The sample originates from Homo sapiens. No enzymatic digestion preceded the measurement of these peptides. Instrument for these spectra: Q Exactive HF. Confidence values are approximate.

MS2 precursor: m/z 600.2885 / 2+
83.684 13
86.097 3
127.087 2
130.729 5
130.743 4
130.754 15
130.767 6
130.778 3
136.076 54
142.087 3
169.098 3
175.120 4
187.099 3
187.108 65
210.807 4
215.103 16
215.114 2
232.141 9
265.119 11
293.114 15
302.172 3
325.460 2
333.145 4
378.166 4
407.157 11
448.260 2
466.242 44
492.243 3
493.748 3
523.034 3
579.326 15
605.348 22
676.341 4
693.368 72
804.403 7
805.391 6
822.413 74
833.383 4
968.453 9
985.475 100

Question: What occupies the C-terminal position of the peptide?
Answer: It is arginine (R).

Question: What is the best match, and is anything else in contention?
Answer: DVYENLYAGR (0.99)

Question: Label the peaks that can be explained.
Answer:
985.475	y8
822.413	y7
693.368	y6
187.108	a2
136.076	imm(Y)
466.242	y4
215.103	b2
293.114	internal-YE
579.326	y5
265.119	internal-YE-CO
407.157	internal-YEN
232.141	y2
804.403	y7-H2O
805.391	y7-NH3
378.166	b3
676.341	y6-NH3
175.120	y1
86.097	imm(L/I)
215.114	y2-NH3

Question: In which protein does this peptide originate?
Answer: MAP kinase-activated protein kinase 2 (MAPKAPK2, P49137), residues 122 to 131.

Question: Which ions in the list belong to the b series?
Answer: b2 and b3.